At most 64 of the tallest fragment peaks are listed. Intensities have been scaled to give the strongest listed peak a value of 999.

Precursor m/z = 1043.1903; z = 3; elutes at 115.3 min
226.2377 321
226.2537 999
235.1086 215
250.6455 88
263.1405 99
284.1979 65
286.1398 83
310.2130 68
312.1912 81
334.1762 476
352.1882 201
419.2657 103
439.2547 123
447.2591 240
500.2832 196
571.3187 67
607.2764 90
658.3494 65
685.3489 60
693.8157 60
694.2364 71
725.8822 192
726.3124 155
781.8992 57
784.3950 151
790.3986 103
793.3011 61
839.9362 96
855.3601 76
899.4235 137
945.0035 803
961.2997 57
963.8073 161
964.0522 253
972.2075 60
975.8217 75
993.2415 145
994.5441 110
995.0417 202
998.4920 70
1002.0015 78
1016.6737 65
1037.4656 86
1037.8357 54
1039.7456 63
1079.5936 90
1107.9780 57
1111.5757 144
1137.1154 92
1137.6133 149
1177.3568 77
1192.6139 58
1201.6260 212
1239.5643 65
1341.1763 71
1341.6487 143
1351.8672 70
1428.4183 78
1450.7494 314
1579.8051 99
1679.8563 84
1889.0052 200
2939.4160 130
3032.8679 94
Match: YAVIC(triox)QENGLVPIVEPEILVDGSHDIEK
Match probability: 0.40
Observed mass: 3126.549 Da
Peak identities:
ion	m/z
b2	235.1086
internal AVI	284.1979
internal LVP	310.2130
b3	334.1762
a4	419.2657
internal PIVE	439.2547
b4	447.2591
b6	726.3124
y14-H2O++	781.8992
b7	855.3601
y18++	995.0417
y21++	1137.1154
y21++ 13C	1137.6133
y22-H2O++	1192.6139
y22++	1201.6260
y24++	1341.1763
y15	1679.8563

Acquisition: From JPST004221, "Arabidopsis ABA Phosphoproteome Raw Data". The sample was sourced from Arabidopsis thaliana. Conditions of this sample: strain: Col-0; genotype: wild type; material: root; treatment: abscisic acid (ABA); dose: 50 µM; time: 0 min; extract: phosphopeptide enrichment (HAMMOC). Proteolytic enzyme: trypsin. Spectra were acquired by HCD fragmentation; the instrument was Q Exactive.